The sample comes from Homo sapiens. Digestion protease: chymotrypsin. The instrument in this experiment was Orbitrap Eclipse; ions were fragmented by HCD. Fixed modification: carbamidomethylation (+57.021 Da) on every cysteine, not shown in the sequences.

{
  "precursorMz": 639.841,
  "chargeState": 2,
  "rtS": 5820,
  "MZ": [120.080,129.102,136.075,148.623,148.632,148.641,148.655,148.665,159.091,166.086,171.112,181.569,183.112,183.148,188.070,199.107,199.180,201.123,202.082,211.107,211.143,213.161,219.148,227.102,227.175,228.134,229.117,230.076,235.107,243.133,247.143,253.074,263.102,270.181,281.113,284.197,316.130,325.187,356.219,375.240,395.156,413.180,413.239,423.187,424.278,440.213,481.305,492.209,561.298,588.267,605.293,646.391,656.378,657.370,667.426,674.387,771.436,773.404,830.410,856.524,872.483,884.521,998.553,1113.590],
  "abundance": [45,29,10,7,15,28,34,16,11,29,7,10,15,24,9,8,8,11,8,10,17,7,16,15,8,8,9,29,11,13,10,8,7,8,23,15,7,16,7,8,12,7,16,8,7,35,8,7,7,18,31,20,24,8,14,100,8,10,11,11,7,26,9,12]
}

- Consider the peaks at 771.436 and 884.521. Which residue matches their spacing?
  That is a gap of 113.085, so it matches leucine or isoleucine (L/I) (residue mass 113.084).

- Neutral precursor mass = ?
  Neutral mass = 2 × (m/z − 1.00728) = 1277.667 Da.

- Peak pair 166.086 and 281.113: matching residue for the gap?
  The distance between the peaks is 115.027, which fits the residue mass of aspartate (D), 115.027.

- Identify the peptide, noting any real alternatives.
  KFVEGLPINDF (prob. 99%)

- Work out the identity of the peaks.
  120.08 [immonium F]; 166.09 [y1]; 263.10 [y2-18]; 281.11 [y2]; 325.19 [int PIN]; 375.24 [b3]; 395.16 [y3]; 440.21 [int PIND]; 561.30 [b5]; 588.27 [y5-17]; 605.29 [y5]; 646.39 [a6]; 656.38 [b6-18]; 657.37 [b6-17]; 674.39 [b6]; 771.44 [b7]; 856.52 [a8]; 884.52 [b8]; 998.55 [b9]; 1113.59 [b10]

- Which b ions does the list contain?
  b3, b5, b6, b7, b8, b9 and b10.

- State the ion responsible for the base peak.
  For m/z 674.387, the assignment is b6: the first 6 residues (KFVEGL), charge 1+.